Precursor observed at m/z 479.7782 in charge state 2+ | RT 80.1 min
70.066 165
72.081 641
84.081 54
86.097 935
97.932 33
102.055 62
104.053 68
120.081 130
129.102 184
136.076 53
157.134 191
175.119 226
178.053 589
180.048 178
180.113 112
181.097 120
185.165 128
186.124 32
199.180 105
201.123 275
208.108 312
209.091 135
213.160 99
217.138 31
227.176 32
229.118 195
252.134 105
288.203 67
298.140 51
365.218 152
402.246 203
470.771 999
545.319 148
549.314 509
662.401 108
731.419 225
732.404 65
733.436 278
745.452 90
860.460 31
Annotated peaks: immonium P = 70.07, immonium L/I = 86.10, immonium F = 120.08, y_1 = 175.12, b_2-H2O = 208.11, b_2-NH3 = 209.09, y_2 = 288.20, y_3 = 402.25, parent-H2O 2+ = 470.77, y_4 = 549.31, y_5 = 662.40, y_6 = 733.44
Hits:
- QPALFNLR	very strong, 99%
Mods: none; Formula: C44H71N13O11; Calculated monoisotopic mass: 957.5396 Da; Intensity explained: 50%; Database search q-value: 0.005; Measured neutral mass: 957.542 Da; Order not fixed by the main ion series: Q1-P2

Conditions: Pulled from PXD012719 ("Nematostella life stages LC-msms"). Organism: Nematostella vectensis. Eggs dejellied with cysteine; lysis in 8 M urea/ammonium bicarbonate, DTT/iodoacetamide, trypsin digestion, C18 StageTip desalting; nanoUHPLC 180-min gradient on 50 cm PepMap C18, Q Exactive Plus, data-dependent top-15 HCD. The enzyme used for digestion was trypsin. Note that fragmentation was by HCD.